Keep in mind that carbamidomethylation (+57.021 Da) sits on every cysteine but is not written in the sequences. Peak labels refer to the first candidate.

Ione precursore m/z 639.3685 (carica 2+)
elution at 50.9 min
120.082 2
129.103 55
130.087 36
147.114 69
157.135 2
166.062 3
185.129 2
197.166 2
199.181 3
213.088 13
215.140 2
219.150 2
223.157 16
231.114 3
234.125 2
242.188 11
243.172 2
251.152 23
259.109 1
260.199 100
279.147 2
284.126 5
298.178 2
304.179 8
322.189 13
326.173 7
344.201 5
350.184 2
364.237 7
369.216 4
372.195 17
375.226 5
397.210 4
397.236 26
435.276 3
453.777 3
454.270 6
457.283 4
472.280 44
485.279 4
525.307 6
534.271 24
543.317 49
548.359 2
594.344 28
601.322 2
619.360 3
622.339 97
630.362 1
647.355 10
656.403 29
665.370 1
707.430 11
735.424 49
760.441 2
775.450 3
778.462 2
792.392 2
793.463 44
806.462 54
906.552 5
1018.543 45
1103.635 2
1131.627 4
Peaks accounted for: Imm-F at 120.082, y1-H2O at 129.103, y1-NH3 at 130.087, y1 at 147.114, IA-CO internal at 157.135, IA internal at 185.129, PD internal at 213.088, IH-CO internal at 223.157, a2 at 231.114, y2-H2O at 242.188, y2-NH3 at 243.172, IH internal at 251.152, b2 at 259.109, y2 at 260.199, APD internal at 284.126, HIA internal at 322.189, PDL internal at 326.173, a3 at 344.201, LIH internal at 364.237, b3 at 372.195, y3 at 375.226, IAPD internal at 397.210, y7 2+ at 397.236, IHIA internal at 435.276, y8 2+ at 453.777, y4-H2O at 454.270, a4 at 457.283, y4 at 472.280, b4 at 485.279, y5-H2O at 525.307, y5 at 543.317, a5 at 594.344, b5 at 622.339, parent-H2O 2+ at 630.362, y6 at 656.403, a6 at 707.430, b6 at 735.424, y7-H2O at 775.450, a7 at 778.462, y7 at 793.463, b7 at 806.462, y8 at 906.552, b9 at 1018.543, a10 at 1103.635, b10 at 1131.627
Leading candidate: [Glu->pyro-Glu]-EFLIHIAPDLK
Certainty: likely

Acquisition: Protease used: trypsin. For these measurements the instrument was Orbitrap Exploris 480 and fragmentation was done by HCD.